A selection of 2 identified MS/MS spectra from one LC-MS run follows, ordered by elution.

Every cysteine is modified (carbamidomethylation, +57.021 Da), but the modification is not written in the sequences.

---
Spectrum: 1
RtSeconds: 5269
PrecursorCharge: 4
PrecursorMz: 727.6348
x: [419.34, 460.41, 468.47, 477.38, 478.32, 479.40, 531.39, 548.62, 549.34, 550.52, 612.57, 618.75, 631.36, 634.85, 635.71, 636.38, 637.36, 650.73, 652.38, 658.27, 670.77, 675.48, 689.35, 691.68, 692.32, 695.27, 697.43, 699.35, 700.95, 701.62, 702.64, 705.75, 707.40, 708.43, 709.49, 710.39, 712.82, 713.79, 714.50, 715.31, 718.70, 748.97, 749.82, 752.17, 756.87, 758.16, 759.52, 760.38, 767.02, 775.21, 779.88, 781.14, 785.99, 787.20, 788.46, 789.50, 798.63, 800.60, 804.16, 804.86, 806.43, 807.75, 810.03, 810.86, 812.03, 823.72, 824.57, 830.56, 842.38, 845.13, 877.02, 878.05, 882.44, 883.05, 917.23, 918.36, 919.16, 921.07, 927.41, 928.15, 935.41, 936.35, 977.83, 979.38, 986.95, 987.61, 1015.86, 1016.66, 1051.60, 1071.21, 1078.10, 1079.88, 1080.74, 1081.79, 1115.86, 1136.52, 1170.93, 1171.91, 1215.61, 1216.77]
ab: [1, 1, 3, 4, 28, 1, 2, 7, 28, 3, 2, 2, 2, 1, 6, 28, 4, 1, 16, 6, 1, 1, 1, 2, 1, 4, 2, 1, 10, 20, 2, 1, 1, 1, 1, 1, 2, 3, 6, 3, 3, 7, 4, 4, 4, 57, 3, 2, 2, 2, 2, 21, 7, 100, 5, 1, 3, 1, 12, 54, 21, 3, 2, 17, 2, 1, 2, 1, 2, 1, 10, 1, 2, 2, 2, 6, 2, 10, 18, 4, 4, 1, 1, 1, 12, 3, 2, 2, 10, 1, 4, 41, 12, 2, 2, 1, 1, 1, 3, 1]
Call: SDDTPAK(+6)PSSSGMK(+6)PFLTLEGISAPLDK(+6)
ID confidence: 99%
Theoretical neutral mass: 2906.5081 Da
Error: +0.7 ppm
Intensity explained: 53%
Backbone bonds with an ion: 6 of 27
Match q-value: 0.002
Species: Saccharomyces cerevisiae
Residues whose order the peaks leave open: S1-L19, P25-K28
Peak labels:
478.32	y4
479.40	y4 iso1
549.34	y5
550.52	y5 iso1
636.38	y6
637.36	y6 iso1
701.62	b14++ or b20+++
758.16	b22+++
787.20	b23+++
788.46	y8-H2O
789.50	y8-H2O iso1
806.43	y8
810.86	b24+++
986.95	b19++
1051.60	b20++
1079.88	b21++
1215.61	b24++

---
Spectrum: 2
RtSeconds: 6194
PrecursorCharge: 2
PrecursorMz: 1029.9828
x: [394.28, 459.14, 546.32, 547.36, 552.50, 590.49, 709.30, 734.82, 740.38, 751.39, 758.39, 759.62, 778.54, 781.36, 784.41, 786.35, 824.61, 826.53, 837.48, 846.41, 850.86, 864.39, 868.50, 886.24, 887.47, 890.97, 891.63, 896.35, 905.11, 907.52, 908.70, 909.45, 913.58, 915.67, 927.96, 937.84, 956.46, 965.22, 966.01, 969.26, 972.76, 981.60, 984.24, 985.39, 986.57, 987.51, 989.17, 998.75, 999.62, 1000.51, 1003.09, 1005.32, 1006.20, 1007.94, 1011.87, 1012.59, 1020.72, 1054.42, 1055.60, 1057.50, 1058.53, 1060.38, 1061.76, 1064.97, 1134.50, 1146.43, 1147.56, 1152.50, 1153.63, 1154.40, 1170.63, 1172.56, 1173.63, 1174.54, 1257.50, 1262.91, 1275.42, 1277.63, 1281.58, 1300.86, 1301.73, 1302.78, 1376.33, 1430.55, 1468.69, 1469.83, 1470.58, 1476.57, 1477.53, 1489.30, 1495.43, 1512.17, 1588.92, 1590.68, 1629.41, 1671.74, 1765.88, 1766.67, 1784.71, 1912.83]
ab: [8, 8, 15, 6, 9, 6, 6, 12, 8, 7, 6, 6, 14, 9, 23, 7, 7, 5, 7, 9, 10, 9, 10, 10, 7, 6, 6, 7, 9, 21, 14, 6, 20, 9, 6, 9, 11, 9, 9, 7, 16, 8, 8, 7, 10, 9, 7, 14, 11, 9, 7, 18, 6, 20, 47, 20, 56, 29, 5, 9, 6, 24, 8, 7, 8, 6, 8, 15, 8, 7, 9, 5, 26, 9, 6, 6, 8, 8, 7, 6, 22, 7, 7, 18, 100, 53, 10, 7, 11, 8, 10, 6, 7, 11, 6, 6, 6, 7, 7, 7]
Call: FGYTCEQLFETMSALQK(+6)
ID confidence: 99%
Theoretical neutral mass: 2057.9534 Da
Error: -1.1 ppm
Intensity explained: 27%
Backbone bonds with an ion: 12 of 16
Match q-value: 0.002
Species: Saccharomyces cerevisiae
Residues whose order the peaks leave open: T11-M12, S13-A14, L15-K17
Peak labels:
394.28	y3
552.50	y5
740.38	b6-H2O
758.39	b6
784.41	y7
846.41	y14++
868.50	b7-H2O
886.24	b7
896.35	y8-NH3
913.58	y8
927.96	y15++
956.46	y16++
1020.72	precursor-H2O++
1060.38	y9
1146.43	b9
1173.63	y10
1174.54	y10 iso1
1257.50	b10-H2O
1275.42	b10
1301.73	y11
1302.78	y11 iso1
1430.55	y12
1590.68	y13

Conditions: Biological source: Saccharomyces cerevisiae. Experimental condition: material: daughter cells; treatment: alpha-factor synchronization; time: one cell cycle after G1 release; fraction: fraction 5. Proteins were digested with trypsin. These spectra were measured on LTQ Orbitrap. Low-resolution MS/MS; allow 0.5 m/z on fragment masses.